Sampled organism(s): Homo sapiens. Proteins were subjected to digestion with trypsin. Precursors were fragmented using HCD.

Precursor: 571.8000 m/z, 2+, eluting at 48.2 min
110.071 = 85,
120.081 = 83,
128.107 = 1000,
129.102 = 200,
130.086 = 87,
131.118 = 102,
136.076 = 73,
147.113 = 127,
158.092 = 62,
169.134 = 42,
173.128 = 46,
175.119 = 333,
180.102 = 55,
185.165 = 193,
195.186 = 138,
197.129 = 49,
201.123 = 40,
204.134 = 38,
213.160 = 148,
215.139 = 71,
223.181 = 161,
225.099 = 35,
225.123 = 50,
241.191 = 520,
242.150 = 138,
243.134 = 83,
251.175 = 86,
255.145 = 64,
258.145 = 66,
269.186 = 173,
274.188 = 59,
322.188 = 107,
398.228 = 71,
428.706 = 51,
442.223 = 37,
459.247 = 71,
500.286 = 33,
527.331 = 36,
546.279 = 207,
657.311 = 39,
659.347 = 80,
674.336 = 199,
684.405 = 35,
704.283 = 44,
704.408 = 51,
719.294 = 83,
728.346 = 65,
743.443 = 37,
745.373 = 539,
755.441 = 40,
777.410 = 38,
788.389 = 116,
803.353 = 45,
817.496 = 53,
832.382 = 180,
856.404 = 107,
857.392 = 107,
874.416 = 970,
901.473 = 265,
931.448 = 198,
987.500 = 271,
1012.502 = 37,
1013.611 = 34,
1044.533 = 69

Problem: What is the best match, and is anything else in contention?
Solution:
  (ac)-LLEAQSHFR (confidence 0.99)

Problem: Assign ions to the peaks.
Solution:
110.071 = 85 [imm(H)],
120.081 = 83 [imm(F)],
128.107 = 1000 [a(1)],
129.102 = 200 [?],
130.086 = 87 [?],
131.118 = 102 [?],
136.076 = 73 [?],
147.113 = 127 [?],
158.092 = 62 [y(1)-NH3],
169.134 = 42 [?],
173.128 = 46 [?],
175.119 = 333 [y(1)],
180.102 = 55 [?],
185.165 = 193 [?],
195.186 = 138 [?],
197.129 = 49 [?],
201.123 = 40 [?],
204.134 = 38 [?],
213.160 = 148 [?],
215.139 = 71 [int LE-CO],
223.181 = 161 [?],
225.099 = 35 [int SH],
225.123 = 50 [int LE-H2O],
241.191 = 520 [a(2)],
242.150 = 138 [?],
243.134 = 83 [int LE],
251.175 = 86 [b(2)-H2O],
255.145 = 64 [?],
258.145 = 66 [?],
269.186 = 173 [b(2)],
274.188 = 59 [?],
322.188 = 107 [y(2)],
398.228 = 71 [b(3)],
428.706 = 51 [y(7)-H2O²⁺],
442.223 = 37 [y(3)-NH3],
459.247 = 71 [y(3)],
500.286 = 33 [?],
527.331 = 36 [?],
546.279 = 207 [y(4)],
657.311 = 39 [y(5)-NH3],
659.347 = 80 [?],
674.336 = 199 [y(5)],
684.405 = 35 [?],
704.283 = 44 [?],
704.408 = 51 [?],
719.294 = 83 [?],
728.346 = 65 [y(6)-NH3],
743.443 = 37 [?],
745.373 = 539 [y(6)],
755.441 = 40 [?],
777.410 = 38 [?],
788.389 = 116 [?],
803.353 = 45 [?],
817.496 = 53 [?],
832.382 = 180 [?],
856.404 = 107 [y(7)-H2O],
857.392 = 107 [y(7)-NH3],
874.416 = 970 [y(7)],
901.473 = 265 [?],
931.448 = 198 [?],
987.500 = 271 [y(8)],
1012.502 = 37 [?],
1013.611 = 34 [?],
1044.533 = 69 [?]